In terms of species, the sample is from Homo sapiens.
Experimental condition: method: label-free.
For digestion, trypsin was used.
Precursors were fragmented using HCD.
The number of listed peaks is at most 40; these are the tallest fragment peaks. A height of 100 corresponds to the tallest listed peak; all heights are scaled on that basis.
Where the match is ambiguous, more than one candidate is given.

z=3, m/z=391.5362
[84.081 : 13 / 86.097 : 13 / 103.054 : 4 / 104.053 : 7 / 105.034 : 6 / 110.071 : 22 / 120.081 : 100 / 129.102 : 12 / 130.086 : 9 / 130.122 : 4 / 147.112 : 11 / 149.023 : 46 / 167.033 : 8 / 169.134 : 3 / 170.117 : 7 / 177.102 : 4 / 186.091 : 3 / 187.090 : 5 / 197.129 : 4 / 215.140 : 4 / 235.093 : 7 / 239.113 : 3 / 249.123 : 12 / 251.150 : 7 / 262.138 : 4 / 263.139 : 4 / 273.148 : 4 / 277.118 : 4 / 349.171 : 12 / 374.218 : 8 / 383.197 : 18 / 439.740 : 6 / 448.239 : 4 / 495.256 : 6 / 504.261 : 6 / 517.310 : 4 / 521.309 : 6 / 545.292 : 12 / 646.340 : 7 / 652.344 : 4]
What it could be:
  FEIHTPVSDK (prob. 99%)
Modifications: none
Calculated monoisotopic mass: 1171.5873 Da
Precursor mass error: -0.5 ppm
Share of listed intensity explained: 67%
Cleavages seen: 7 of 9
Source protein: Transcription termination factor 1 (TTF1, Q15361)
Organism: Homo sapiens
Measured neutral mass: 1171.587 Da
Residues the ladder does not order: F1-E2, I3-H4
Assignments: 147.112: y1+ +K, 262.138: y2+ +D, 349.171: y3+ +S, 448.239: y4+ +V, 545.292: y5+ +P, 273.148: y5++, 646.340: y6+ +T, 277.118: b2+ +FE, 129.102: y1-H2O+, 130.086: y1-NH3+, 383.197: y7-H2O++, 439.740: y8-H2O++, 504.261: y9-H2O++, 249.123: a2+, 169.134: internal PV-CO, 197.129: internal PV, 239.113: internal HT, 251.150: internal IH, 84.081: immonium K-NH3, 86.097: immonium L/I, 110.071: immonium H, 120.081: immonium F